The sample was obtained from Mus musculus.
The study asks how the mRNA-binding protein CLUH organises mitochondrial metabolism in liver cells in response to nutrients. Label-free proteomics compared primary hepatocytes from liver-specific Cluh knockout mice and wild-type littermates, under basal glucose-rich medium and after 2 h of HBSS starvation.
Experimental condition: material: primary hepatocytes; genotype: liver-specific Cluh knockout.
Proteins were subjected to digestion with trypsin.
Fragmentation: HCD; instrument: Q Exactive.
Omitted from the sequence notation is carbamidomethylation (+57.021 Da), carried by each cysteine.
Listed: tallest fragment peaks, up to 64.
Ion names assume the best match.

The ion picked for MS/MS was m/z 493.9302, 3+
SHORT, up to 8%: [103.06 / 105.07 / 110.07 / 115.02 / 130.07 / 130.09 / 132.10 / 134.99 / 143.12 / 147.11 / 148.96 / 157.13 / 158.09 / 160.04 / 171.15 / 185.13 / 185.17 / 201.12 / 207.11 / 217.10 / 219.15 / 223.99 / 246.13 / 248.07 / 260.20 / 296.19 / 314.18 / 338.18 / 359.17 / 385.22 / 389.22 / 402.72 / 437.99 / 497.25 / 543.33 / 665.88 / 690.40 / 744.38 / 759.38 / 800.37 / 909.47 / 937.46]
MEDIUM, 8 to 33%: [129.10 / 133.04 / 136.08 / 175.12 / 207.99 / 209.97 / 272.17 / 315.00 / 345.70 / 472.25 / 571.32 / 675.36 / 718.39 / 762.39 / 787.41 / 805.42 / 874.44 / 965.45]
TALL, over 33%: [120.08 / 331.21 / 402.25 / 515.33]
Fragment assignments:
y1 +R	175.12
y3 +GV	331.21
y4 +A	402.25
y5 +L	515.33
y6 +C	675.36
y6^2	338.18
y7 +S	762.39
y8 +F	909.47
b3 +SDR	359.17
b4 +L	472.25
b5 +V	571.32
b6 +F	718.39
b7 +S	805.42
b8 +C	965.45
y1-NH3	158.09
y3-NH3	314.18
y4-NH3	385.22
y7-H2O	744.38
b7-H2O	787.41
a5	543.33
a6	690.40
a8	937.46
internal-LA-CO	157.13
internal-LA	185.13
internal-SC	248.07
immonium F	120.08
immonium C(cam)	133.04
Match: SDRLVFSCLAGVR
Certainty: 99%
Other candidates: none found
Modified residues: only the fixed ones; Precursor error: +1.6 ppm; Share of listed intensity explained: 69%; Backbone bonds with an ion: 9 of 12; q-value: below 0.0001; From protein: Thiosulfate sulfurtransferase/rhodanese-like domain-containing protein 3 (Tstd3, Q9D0B5); Residues: 107-119; Measured neutral mass: 1478.769 Da